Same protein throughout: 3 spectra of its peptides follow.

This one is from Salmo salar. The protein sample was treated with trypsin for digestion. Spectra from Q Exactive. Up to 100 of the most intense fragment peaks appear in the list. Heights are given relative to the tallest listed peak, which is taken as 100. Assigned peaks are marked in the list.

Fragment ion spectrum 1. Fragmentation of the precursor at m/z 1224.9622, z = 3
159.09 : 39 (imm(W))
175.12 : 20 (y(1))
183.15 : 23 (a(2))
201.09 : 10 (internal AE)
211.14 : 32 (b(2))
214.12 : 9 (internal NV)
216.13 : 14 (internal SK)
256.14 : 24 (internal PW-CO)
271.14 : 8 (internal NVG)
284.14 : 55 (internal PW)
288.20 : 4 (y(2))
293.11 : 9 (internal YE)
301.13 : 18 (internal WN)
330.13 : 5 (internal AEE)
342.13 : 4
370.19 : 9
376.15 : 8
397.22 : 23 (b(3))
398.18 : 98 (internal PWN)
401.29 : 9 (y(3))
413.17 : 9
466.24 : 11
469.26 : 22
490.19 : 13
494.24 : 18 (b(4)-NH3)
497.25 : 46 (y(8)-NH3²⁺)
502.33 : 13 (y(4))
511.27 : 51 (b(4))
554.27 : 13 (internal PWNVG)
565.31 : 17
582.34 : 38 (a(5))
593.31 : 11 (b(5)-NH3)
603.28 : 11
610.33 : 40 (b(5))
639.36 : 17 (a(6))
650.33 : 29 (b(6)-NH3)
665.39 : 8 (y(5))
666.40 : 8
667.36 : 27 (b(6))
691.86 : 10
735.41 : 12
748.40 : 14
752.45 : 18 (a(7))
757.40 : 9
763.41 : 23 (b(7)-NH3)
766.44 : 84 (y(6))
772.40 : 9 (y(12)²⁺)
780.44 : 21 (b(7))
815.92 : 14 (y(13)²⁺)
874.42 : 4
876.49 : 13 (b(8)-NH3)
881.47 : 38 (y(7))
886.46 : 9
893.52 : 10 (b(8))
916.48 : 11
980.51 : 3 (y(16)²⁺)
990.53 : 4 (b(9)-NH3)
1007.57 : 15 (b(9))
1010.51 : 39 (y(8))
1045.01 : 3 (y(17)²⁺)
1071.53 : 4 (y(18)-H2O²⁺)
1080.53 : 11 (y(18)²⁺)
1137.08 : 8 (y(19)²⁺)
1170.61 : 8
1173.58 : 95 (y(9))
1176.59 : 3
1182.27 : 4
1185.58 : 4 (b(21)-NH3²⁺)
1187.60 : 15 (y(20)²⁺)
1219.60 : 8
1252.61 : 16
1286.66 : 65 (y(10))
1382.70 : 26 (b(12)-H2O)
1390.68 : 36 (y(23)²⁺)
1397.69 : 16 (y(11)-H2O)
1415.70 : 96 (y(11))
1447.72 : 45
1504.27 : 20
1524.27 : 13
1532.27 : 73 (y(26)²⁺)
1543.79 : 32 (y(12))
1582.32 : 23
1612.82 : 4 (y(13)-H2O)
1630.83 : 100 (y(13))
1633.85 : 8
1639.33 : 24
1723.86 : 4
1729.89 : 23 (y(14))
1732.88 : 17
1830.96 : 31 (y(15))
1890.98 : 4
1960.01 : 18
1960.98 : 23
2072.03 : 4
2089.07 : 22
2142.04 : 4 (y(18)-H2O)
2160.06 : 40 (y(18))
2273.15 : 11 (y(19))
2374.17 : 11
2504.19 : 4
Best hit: LPWNVGLLNYETIAEETVSKEIYEDTYTLLR (99%)

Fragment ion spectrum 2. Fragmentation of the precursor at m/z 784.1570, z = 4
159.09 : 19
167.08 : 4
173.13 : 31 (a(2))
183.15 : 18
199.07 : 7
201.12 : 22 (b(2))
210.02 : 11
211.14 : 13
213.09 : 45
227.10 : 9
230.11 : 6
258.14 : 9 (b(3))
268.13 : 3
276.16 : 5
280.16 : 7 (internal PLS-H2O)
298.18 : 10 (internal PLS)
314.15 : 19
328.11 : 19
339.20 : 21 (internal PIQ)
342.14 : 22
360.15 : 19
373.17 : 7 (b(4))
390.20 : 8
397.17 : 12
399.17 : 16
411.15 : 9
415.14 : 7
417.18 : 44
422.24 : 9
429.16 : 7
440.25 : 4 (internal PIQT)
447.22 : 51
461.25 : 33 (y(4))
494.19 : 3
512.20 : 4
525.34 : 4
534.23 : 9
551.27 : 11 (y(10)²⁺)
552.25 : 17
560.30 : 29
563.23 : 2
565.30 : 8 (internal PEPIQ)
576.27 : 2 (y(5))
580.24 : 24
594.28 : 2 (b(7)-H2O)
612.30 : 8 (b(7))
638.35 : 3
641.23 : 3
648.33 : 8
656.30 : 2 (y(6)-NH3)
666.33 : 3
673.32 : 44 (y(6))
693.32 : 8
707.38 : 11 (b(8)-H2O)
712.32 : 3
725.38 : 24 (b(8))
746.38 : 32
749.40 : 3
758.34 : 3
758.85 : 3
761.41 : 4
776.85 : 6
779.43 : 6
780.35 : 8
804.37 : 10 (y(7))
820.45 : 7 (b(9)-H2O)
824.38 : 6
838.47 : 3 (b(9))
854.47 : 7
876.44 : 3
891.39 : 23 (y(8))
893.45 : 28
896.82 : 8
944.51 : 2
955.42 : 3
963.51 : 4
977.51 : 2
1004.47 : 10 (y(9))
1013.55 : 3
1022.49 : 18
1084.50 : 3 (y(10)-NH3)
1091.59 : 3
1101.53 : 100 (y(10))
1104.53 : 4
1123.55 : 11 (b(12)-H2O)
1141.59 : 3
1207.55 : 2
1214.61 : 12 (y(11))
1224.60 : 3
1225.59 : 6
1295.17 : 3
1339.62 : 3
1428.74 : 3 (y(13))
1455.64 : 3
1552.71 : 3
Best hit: TVGDAPALLSSEPEPIQTLIPLSMPDANTR (99%)

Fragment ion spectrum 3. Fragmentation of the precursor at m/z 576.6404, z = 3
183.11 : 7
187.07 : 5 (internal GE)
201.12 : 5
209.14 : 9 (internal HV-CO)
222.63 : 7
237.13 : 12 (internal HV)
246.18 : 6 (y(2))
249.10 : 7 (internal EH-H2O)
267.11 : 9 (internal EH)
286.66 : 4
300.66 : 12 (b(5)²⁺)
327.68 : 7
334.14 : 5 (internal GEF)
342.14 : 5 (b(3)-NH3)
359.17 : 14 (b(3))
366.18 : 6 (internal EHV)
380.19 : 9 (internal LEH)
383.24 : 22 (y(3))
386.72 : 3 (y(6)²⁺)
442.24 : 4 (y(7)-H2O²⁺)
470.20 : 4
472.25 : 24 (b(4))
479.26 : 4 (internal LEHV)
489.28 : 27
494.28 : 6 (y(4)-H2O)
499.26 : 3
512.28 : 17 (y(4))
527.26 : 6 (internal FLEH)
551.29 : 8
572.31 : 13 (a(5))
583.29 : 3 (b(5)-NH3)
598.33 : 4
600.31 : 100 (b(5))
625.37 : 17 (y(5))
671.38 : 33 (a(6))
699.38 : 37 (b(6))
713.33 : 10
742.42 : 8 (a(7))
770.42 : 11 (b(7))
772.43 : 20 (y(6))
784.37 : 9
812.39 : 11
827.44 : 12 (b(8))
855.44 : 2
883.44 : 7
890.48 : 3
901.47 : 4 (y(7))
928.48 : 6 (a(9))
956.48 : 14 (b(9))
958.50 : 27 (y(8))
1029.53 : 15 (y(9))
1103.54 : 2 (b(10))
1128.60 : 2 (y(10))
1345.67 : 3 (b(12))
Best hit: SRDLQVAGEFLEHVK (99%)

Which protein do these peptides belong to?
Complement component C9 (c9, A0A1S3LT49).

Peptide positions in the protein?
LPWNVGLLNYETIAEETVSKEIYEDTYTLLR (200-230), SRDLQVAGEFLEHVK (308-322), TVGDAPALLSSEPEPIQTLIPLSMPDANTR (460-489).

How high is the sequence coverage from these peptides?
76 of 602 residues; coverage 13%.